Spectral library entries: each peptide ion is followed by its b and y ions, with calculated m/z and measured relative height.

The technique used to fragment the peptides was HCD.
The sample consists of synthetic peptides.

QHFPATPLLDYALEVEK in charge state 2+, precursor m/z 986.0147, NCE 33
147.113, 14.0 = y1
266.125, 83.9 = b2
276.155, 13.8 = y2
375.224, 14.8 = y3
413.193, 100.0 = b3
504.266, 11.2 = y4
560.793, 3.1 = b10^2+
617.350, 11.4 = y5
642.325, 2.2 = b11^2+
645.353, 2.8 = y11^2+
682.331, 4.8 = b6
688.388, 12.1 = y6
695.877, 2.9 = y12^2+
851.451, 21.6 = y7
853.456, 5.2 = y15^2+
892.468, 5.9 = b8
966.478, 15.1 = y8
1079.562, 12.2 = y9
1120.579, 4.8 = b10
1192.646, 2.5 = y10
1289.699, 54.5 = y11
1354.679, 5.2 = b12
1390.746, 10.1 = y12
1461.784, 6.0 = y13
1558.836, 70.7 = y14
1705.905, 12.7 = y15

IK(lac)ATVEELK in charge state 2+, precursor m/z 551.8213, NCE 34
147.113, 23.2 = y1
260.197, 17.1 = y2
314.207, 25.6 = b2
385.245, 9.1 = b3
389.239, 7.3 = y3
518.282, 11.6 = y4
585.361, 1.2 = b5
617.350, 7.8 = y5
718.398, 31.1 = y6
789.435, 100.0 = y7
843.446, 1.9 = b7
989.551, 42.7 = y8

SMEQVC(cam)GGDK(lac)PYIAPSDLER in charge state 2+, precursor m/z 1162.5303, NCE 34
175.119, 46.8 = y1
219.080, 25.3 = b2
348.122, 13.3 = b3
417.246, 61.1 = y3
476.181, 22.9 = b4
575.249, 14.6 = b5
716.357, 91.7 = y6
787.394, 100.0 = y7
900.479, 19.9 = y8
1160.595, 93.6 = y10
1360.711, 29.5 = y11
1589.781, 31.9 = y14

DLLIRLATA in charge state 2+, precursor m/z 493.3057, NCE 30
191.103, 25.0 = y2
229.118, 56.0 = b2
306.197, 1.0 = b5^2+
342.202, 13.0 = b3
362.739, 1.0 = b6^2+
379.250, 3.0 = y7^2+
531.325, 25.0 = y5
611.388, 8.0 = b5
644.409, 77.0 = y6
724.472, 6.0 = b6
757.493, 100.0 = y7
795.509, 29.0 = b7
896.556, 5.0 = b8